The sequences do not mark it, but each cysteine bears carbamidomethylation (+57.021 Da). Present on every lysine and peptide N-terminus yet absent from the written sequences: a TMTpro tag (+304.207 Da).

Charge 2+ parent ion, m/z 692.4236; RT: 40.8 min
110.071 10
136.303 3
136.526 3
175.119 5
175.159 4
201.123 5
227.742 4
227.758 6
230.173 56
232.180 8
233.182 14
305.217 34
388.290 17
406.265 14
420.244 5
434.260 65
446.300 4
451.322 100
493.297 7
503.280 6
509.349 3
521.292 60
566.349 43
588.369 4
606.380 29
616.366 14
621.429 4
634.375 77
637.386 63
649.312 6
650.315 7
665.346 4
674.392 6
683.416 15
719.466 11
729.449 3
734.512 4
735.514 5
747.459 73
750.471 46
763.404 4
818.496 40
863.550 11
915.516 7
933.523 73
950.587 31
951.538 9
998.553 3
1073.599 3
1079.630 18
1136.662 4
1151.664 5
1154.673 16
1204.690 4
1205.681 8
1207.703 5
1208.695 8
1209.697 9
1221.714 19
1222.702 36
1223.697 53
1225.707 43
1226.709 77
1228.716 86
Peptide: ESILADK
Est. probability: 50%
Also possible: ESLIADK [50%]
I/L variants: identical fragment masses.
Observed mass: 1382.833 Da
Peak identities (first sequence): y1 451.322, b3 634.375, b6 933.523, b4 747.459, b1 434.260, y3 637.386, b2 521.292, y4 750.471, y2 566.349, b5 818.496, whole tag 305.217, y6 950.587, a3 606.380, precursor-H2O++ 683.416, a1 406.265, b3-H2O 616.366, a4 719.466, y5 863.550, b6-H2O 915.516, a2 493.297, b2-H2O 503.280, SI internal 201.123, b4-H2O 729.449

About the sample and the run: Sample: Homo sapiens. Sample details: material: cells. Enzyme used for proteolysis: trypsin. Fragmentation by HCD.